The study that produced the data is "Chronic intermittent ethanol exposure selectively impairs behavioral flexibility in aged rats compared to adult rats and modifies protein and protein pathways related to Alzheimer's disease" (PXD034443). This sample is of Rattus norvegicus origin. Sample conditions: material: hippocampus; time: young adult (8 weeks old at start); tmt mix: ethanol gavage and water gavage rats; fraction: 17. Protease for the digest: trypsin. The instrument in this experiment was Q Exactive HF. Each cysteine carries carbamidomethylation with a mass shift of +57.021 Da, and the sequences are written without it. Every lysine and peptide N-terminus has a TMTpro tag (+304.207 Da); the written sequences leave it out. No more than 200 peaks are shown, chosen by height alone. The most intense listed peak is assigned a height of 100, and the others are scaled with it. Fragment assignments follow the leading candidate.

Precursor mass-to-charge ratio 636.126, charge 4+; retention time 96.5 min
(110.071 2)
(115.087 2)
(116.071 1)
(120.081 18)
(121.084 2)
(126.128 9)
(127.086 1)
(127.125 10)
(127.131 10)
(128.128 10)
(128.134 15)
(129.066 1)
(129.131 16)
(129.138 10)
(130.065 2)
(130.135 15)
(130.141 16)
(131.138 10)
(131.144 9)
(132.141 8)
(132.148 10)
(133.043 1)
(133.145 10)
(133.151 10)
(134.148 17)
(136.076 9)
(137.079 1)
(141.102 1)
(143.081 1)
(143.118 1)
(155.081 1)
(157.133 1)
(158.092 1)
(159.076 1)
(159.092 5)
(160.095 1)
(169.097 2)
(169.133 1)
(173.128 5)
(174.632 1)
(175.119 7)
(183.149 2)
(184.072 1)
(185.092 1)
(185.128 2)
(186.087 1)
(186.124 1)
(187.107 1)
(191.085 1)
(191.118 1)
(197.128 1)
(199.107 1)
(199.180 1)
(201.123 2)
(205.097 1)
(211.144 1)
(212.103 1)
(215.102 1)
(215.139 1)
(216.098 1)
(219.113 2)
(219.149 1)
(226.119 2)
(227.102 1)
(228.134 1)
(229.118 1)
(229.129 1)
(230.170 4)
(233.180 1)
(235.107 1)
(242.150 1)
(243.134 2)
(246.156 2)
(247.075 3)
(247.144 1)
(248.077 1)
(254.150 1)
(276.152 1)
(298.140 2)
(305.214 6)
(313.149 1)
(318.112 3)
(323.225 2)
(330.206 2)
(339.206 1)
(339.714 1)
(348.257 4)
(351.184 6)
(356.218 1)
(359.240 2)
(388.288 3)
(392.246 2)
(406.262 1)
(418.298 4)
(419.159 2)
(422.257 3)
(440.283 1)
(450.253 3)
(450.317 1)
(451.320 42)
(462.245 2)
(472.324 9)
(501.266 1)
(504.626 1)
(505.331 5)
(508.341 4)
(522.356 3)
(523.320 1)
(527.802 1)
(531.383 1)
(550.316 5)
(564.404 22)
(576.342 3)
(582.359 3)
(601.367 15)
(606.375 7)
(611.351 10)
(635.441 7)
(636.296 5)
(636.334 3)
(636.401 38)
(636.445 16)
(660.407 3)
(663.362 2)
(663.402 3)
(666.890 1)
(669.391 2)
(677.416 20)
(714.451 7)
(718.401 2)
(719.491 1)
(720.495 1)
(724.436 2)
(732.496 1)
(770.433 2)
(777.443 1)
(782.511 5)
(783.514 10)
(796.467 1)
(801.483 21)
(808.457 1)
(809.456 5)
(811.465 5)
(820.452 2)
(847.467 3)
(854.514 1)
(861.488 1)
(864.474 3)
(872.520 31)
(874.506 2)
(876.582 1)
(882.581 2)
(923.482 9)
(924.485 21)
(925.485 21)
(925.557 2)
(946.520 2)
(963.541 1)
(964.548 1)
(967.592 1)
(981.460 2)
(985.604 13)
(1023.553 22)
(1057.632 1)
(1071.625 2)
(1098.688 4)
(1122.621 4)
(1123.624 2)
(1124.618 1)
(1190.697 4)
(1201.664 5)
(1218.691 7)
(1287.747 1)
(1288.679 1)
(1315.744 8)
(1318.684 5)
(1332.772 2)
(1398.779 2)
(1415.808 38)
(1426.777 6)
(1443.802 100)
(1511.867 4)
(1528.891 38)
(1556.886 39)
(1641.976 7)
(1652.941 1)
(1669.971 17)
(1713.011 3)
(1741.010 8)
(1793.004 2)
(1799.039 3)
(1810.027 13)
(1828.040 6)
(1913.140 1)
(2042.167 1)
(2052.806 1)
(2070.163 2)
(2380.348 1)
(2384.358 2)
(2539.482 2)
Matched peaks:
* 175.119 = y1
* 246.156 = y2
* 359.240 = y3
* 472.324 = y4
* 601.367 = y5
* 714.451 = y6
* 801.483 = y7
* 872.520 = y8
* 985.604 = y9
* 1098.688 = y10
* 576.342 = b2
* 861.488 = b4
* 1071.625 = b6
* 1218.691 = b7
* 1315.744 = b8
* 1443.802 = b9
* 1556.886 = b10
* 1669.971 = b11
* 1741.010 = b12
* 1828.040 = b13
* 2070.163 = b15
* 158.092 = y1-NH3
* 229.129 = y2-NH3
* 854.514 = y8-H2O
* 967.592 = y9-H2O
* 527.802 = b6-NH3++
* 1201.664 = b7-NH3
* 1426.777 = b9-NH3
* 770.433 = b10-NH3++
* 1652.941 = b11-NH3
* 1810.027 = b13-H2O
* 1190.697 = a7
* 1287.747 = a8
* 1415.808 = a9
* 1528.891 = a10
* 1641.976 = a11
* 1713.011 = a12
* 2042.167 = a15
* 157.133 = internal-LA-CO
* 159.076 = internal-AS
* 173.128 = internal-SI-CO
* 183.149 = internal-PL-CO
* 185.128 = internal-LA
* 201.123 = internal-SI
* 211.144 = internal-PL
* 215.139 = internal-IE-CO
* 226.119 = internal-PQ
* 242.150 = internal-QI
* 243.134 = internal-IE
* 356.218 = internal-IEL
* 523.320 = internal-PQILA
* 120.081 = F immonium
* 305.214 = intact tag
* 126.128 = reporter ion
* 127.125 = reporter ion
* 127.131 = reporter ion
* 128.128 = reporter ion
* 128.134 = reporter ion
* 129.131 = reporter ion
* 129.138 = reporter ion
* 130.135 = reporter ion
* 130.141 = reporter ion
* 131.138 = reporter ion
* 131.144 = reporter ion
* 132.141 = reporter ion
* 132.148 = reporter ion
* 133.145 = reporter ion
* 133.151 = reporter ion
* 134.148 = reporter ion
* 121.084 = F immonium 13C
Peptide call: RDERPLFPQILASIELLAR
Estimated confidence: 0.99
Formula: C109[13C]7H194N30[15N]2O31; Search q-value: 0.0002; Protein: non-specific serine/threonine protein kinase (Braf, A0ABK0LDY4); Location: 771-789; Organism: Rattus norvegicus; Order taken from the database: R1-D2, E3-R4, P5-L6